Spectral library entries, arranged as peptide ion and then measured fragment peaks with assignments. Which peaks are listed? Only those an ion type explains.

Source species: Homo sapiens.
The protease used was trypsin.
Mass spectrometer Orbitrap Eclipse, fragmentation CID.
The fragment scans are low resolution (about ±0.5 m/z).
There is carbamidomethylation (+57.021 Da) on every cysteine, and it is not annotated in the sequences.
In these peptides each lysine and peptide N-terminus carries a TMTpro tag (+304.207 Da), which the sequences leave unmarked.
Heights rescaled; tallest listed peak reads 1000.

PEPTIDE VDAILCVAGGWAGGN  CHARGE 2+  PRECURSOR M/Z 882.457
(318.14, 174) [y4] (504.22, 123) [y5] (561.21, 101) [y6]
(590.40, 85) [b3] (618.28, 553) [y7] (619.22, 99) [y7 iso1]
(689.31, 586) [y8] (690.32, 130) [y8 iso1] (703.42, 560) [b4]
(816.53, 1000) [b5] (817.53, 144) [b5 iso1] (931.34, 75) [y10-NH3]
(948.41, 492) [y10] (949.43, 181) [y10 iso1] (976.57, 220) [b6]
(977.63, 73) [b6 iso1] (1061.48, 419) [y11] (1062.55, 208) [y11 iso1]
(1075.59, 747) [b7] (1076.65, 155) [b7 iso1] (1146.65, 890) [b8]
(1147.69, 203) [b8 iso1] (1174.57, 97) [y12] (1203.70, 194) [b9]
(1260.68, 293) [b10] (1360.65, 121) [y14] (1446.78, 755) [b11]
(1447.81, 212) [b11 iso1]
How sure: firm

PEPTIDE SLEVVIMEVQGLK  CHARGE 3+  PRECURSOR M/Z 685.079
(375.31, 22) [y4^2] (451.35, 663) [y1] (452.27, 120) [y1 iso1]
(538.94, 142) [b7^2] (564.40, 184) [y2] (565.45, 56) [y2 iso1]
(603.46, 501) [b8^2] (621.42, 428) [y3] (622.41, 124) [y3 iso1]
(652.97, 812) [b9^2] (716.94, 26) [b10^2] (732.41, 29) [y4-NH3]
(745.59, 1000) [b11^2] (749.44, 150) [y4] (750.48, 60) [y4 iso1]
(792.96, 39) [b12-H2O^2] (802.12, 858) [b12^2] (832.52, 56) [b5]
(848.52, 27) [y5] (945.55, 72) [b6] (946.56, 42) [b6 iso1]
(1076.54, 35) [b7] (1205.61, 22) [b8]
How sure: firm